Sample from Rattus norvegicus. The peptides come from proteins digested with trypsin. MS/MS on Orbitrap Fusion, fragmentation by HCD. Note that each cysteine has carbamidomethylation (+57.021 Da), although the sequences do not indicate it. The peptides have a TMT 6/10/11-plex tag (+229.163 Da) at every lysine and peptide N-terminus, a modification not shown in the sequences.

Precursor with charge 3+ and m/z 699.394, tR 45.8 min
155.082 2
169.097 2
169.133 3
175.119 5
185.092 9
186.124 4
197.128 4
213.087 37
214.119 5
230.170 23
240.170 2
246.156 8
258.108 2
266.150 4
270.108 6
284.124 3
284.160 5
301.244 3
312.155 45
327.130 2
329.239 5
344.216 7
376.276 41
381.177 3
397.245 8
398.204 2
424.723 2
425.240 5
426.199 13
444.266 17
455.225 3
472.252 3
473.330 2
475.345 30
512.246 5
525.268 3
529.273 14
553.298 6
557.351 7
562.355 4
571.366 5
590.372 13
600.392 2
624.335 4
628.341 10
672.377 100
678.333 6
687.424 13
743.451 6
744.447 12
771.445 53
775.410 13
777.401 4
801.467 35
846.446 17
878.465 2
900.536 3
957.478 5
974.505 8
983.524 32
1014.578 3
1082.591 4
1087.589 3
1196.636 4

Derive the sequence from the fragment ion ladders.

The precursor at m/z 699.394, charge 3+, has a neutral mass of 2095.160 Da.

y series | from C-terminus | start H2O + H+ (19.018):
y1 376.276: +357.258 = K(+229.16)
y2 475.345: +99.069 = V
y3 590.372: +115.027 = D
y4 687.424: +97.052 = P
y5 744.447: +57.023 = G
y6 801.467: +57.020 = G
y7 900.536: +99.069 = V
y8 1014.578: +114.042 = N
From the last y ion up to MH+: 1081.59 = a gap that this step does not resolve

b series, N-terminal residue first, counted from a proton (1.007):
b1 329.239: +328.232 = V with the terminal +229.16
b2 444.266: +115.027 = D
b3 557.351: +113.085 = L/I
b4 672.377: +115.026 = D
b5 771.445: +99.068 = V
b7 983.524: +212.079 = a gap (could be D + P, in either order)
b8 1082.591: +99.067 = V
b9 1196.636: +114.045 = N

These steps get as far as VDLDV<gap 212.079>VNVGGPDVK, leaving the gaps open. L is written for L/I.

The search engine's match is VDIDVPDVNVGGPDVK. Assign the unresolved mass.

The gap of 212.079 is PD, calculated 212.080.
Total: 2095.157 Da calculated, 2095.160 Da from the precursor.

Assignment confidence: 99%
Marked peaks: y1 (376.276); y2 (475.345); y3 (590.372); y4 (687.424); y4(2+) (344.216); y5 (744.447); y6 (801.467); y7 (900.536); y8 (1014.578); b1 (329.239); b2 (444.266); b3 (557.351); b4 (672.377); b5 (771.445); b7 (983.524); b8 (1082.591); b9 (1196.636); a1 (301.244); a5 (743.451); GP internal (155.082); VP-28 internal (169.133); PD-28 internal (185.092); VN-28 internal (186.124); VP internal (197.128); PD internal (213.087); VN internal (214.119); GPD internal (270.108); DVP internal (312.155); GGPD internal (327.130); IDVP internal (425.240); PDVN internal (426.199); PDVNV internal (525.268); tag ion (230.170)